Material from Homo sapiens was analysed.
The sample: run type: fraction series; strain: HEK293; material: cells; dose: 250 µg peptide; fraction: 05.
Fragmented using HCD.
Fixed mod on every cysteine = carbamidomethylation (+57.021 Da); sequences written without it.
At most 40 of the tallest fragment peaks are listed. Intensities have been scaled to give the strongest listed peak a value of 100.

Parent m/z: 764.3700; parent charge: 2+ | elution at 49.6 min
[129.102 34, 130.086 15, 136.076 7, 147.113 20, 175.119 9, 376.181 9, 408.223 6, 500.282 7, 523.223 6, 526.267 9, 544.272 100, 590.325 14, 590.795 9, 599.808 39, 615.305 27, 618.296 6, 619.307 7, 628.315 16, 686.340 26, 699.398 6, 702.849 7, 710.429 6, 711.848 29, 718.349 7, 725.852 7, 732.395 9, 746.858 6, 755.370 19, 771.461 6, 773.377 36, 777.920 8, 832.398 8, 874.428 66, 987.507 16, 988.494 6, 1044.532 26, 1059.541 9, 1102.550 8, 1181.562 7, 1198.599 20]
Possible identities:
- AGSGGPGGLTSAAPAGGDK: 0.99
Precursor mass error: -4.6 ppm | Share of listed intensity explained: 75% | Cleavages seen: 11 of 18 | Protein: Y-box-binding protein 1 (YBX1, P67809) | Taxon: Homo sapiens | Neutral mass: 1526.725 Da
Fragment assignments: [(129.102, "y(1)-H2O+"), (130.086, "y(1)-NH3+"), (147.113, "y(1)+"), (376.181, "y(4)+"), (523.223, "b(8)-H2O+"), (526.267, "y(6)-H2O+"), (544.272, "y(6)+"), (590.795, "y(14)-H2O++"), (599.808, "y(14)++"), (615.305, "y(7)+"), (619.307, "y(15)-H2O++"), (628.315, "y(15)++"), (686.340, "y(8)+"), (755.370, "b(10)+"), (773.377, "y(9)+"), (874.428, "y(10)+"), (987.507, "y(11)+"), (1044.532, "y(12)+"), (1181.562, "y(14)-NH3+"), (1198.599, "y(14)+")]